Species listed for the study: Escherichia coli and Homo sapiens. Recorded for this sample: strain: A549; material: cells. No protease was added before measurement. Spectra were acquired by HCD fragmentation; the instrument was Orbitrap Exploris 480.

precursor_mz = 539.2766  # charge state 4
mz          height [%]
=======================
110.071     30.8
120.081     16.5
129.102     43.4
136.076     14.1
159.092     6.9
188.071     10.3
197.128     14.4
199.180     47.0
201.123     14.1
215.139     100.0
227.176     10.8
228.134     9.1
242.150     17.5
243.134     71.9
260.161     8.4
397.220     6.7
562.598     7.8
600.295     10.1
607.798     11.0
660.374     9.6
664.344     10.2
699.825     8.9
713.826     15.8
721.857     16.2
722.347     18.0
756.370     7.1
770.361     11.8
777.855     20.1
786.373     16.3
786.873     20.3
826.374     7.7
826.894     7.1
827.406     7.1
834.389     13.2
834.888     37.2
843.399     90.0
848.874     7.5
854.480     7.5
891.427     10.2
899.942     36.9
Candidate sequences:
  LEIINEDIAKRTCEEHQL (confidence 99%)
PTMs: none | Chemical formula: C91H152N26O32S | Calculated monoisotopic mass: 2153.0787 Da | Protein: Protein disulfide-isomerase A6 (PDIA6, Q15084) | Protein's organism: Homo sapiens | Neutral mass: 2153.077 Da
Peak assignments:
- immonium H, 110.07
- internal II-28, 199.18
- a2, 215.14
- internal II, 227.18
- internal IN, 228.13
- y2-18, 242.15
- b2, 243.13
- y2, 260.16
- y3, 397.22
- y14(3+), 562.60
- y15(3+), 600.30
- y10(2+), 607.80
- y11(2+), 664.34
- y12(2+), 721.86
- y13-17(2+), 777.86
- y13(2+), 786.37
- y13(2+) isotope, 786.87
- b7, 827.41
- y14-18(2+), 834.39
- y14-17(2+), 834.89
- y14(2+), 843.40
- y15-17(2+), 891.43
- y15(2+), 899.94